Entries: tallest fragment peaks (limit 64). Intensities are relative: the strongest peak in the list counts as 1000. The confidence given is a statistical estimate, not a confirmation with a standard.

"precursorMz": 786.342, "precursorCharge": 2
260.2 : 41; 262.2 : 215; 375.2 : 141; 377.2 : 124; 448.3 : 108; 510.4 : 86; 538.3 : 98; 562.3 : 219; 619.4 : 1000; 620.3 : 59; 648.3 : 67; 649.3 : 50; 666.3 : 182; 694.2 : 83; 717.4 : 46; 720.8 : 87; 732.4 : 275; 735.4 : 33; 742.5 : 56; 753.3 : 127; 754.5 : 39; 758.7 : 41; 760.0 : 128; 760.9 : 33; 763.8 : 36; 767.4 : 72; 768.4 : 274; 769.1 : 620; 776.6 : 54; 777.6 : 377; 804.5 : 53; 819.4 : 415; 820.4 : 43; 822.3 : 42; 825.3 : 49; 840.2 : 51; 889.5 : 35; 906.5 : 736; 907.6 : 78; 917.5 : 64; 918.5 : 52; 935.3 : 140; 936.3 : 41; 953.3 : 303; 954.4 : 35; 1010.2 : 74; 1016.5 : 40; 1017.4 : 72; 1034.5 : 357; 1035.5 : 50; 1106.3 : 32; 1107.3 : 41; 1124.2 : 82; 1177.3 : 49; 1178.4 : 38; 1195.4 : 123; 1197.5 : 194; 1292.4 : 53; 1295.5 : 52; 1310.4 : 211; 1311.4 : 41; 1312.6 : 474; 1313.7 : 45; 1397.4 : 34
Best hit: MQDYQSSLGNADSR
Confidence: 0.99
Formula: C62H98N20O26S
Calculated mass: 1570.6682 Da
Share of listed intensity explained: 75%
Order not fixed by the main ion series: S13-R14
Peak identities: 262.2 -> y2+ | 377.2 -> y3+ | 448.3 -> y4+ | 562.3 -> y5+ | 619.4 -> y6+ | 732.4 -> y7+ | 819.4 -> y8+ | 906.5 -> y9+ | 1034.5 -> y10+ | 1197.5 -> y11+ | 1312.6 -> y12+ | 720.8 -> y13++ | 260.2 -> b2+ | 375.2 -> b3+ | 538.3 -> b4+ | 666.3 -> b5+ | 753.3 -> b6+ | 840.2 -> b7+ | 953.3 -> b8+ | 1310.4 -> b12+ | 889.5 -> y9-NH3+ | 1016.5 -> y10-H2O+ | 1017.4 -> y10-NH3+ | 1295.5 -> y12-NH3+ | 648.3 -> b5-H2O+ | 735.4 -> b6-H2O+ | 822.3 -> b7-H2O+ | 935.3 -> b8-H2O+ | 510.4 -> a4+ | 777.6 -> prec-H2O++ | 620.3 -> y6+ isotope | 820.4 -> y8+ isotope | 907.6 -> y9+ isotope | 936.3 -> b8-H2O+ isotope | 954.4 -> b8+ isotope | 1035.5 -> y10+ isotope | 1311.4 -> b12+ isotope | 1313.7 -> y12+ isotope

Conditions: Species in the dataset: Bathymodiolus thermophilus and Bathymodiolus azoricus. Sample conditions: material: gill tissue. Enzymatic digestion was performed using trypsin. The fragment scans are low resolution (about ±0.5 m/z).